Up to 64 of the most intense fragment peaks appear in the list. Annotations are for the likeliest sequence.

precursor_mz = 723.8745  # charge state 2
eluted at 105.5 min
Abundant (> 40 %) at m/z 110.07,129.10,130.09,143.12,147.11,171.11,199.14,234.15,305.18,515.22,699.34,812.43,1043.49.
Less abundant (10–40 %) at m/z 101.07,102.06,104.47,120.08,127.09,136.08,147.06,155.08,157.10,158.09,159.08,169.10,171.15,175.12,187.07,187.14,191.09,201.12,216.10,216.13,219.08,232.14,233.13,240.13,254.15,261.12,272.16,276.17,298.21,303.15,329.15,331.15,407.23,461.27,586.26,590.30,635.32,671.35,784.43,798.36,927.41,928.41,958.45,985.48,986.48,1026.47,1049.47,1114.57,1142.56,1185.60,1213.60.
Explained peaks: 129.10 is y1-18, 130.09 is y1-17, 147.11 is y1, 216.13 is y2-18, 234.15 is y2, 298.21 is internal ALL, 305.18 is y3, 329.15 is b3, 331.15 is internal C[Propionamide]GV, 461.27 is y5, 515.22 is b5, 586.26 is b6, 635.32 is y6, 671.35 is a7, 699.34 is b7, 784.43 is a8, 812.43 is b8, 986.48 is b9, 1026.47 is b10-17, 1043.49 is b10, 1114.57 is a11, 1142.56 is b11, 1185.60 is a12, 1213.60 is b12
Putative IDs:
1) RGDADALLC[Propionamide]GVASK (0.90)
Theoretical neutral mass: 1445.7297 Da
Mass error: +3.3 ppm
Neutral mass: 1445.734 Da
Residues whose order the peaks leave open: R1-D3, A4-D5

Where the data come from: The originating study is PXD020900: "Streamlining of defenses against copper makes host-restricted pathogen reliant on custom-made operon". Organism: Bordetella bronchiseptica. The study examines how Bordetella species cope with copper excess. Bacteria grown in Stainer-Scholte medium with or without 2 mM CuSO4 were analysed by shotgun proteomics of soluble and insoluble fractions to find copper-induced proteins. Experimental condition: material: cells; medium: Stainer-Scholte medium. Digested with trypsin. Analysis was carried out on Q Exactive.